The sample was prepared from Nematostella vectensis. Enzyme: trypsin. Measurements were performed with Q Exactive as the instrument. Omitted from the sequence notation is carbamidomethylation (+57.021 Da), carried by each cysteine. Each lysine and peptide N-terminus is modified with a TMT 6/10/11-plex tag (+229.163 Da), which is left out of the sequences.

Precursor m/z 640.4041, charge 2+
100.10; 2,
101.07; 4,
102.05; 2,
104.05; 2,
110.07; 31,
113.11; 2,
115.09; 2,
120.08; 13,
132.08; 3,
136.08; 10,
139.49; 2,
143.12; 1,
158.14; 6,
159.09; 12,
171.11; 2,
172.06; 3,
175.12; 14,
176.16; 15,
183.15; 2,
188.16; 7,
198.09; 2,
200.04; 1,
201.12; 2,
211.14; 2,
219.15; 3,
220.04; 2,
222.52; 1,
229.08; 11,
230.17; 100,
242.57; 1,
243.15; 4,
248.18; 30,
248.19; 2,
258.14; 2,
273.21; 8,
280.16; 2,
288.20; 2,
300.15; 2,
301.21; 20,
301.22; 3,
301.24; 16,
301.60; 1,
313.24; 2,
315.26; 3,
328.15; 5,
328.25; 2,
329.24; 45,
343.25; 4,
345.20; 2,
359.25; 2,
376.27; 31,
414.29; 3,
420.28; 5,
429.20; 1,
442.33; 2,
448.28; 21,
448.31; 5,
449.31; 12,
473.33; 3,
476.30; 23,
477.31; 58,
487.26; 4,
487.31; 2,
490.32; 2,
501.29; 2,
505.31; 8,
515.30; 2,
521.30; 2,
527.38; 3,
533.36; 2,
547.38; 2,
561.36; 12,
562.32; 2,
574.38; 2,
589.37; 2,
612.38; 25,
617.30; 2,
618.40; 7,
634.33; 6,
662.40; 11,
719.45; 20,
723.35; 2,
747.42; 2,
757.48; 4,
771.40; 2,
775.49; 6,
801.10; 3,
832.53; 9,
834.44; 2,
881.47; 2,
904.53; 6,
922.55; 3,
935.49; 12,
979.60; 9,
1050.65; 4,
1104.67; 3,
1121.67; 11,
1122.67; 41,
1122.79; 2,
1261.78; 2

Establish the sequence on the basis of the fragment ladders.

Neutral mass 1278.794 Da (precursor m/z 640.4041, 2+).

Starting from water plus a proton (19.018), the y series reads from the C-terminus:
y1 376.27: +357.25 = K(+229.16)
y2 505.31: +129.04 = E
y3 618.40: +113.09 = L/I
y4 719.45: +101.05 = T
y5 832.53: +113.08 = L/I
y6 979.60: +147.07 = F
From: last y ion; to: whole peptide (MH+); difference: 300.20 = A with the terminal +229.16

b series, N-terminal residue first, counted from a proton (1.007):
b1 301.21: +300.20 = A with the terminal +229.16
b2 448.28: +147.07 = F
b3 561.36: +113.08 = L/I
b4 662.40: +101.04 = T
b5 775.49: +113.09 = L/I
b6 904.53: +129.04 = E
End of the b ladder to MH+ - H2O: 357.26 = K(+229.16)

Matched to AFITLEK, 1278.795 Da calc. The masses do not tell L from I, so that choice is not read from the ladders.

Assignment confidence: high, 99%
Matched peaks:
376.27  y1 +K
505.31  y2 +E
618.40  y3 +L
719.45  y4 +T
832.53  y5 +I
979.60  y6 +F
301.21  b1 +A
448.28  b2 +F
561.36  b3 +I
662.40  b4 +T
775.49  b5 +L
904.53  b6 +E
359.25  y1-17
487.31  y2-18
757.48  b5-18
273.21  a1
420.28  a2
533.36  a3
102.05  imm E
120.08  imm F
230.17  intact tag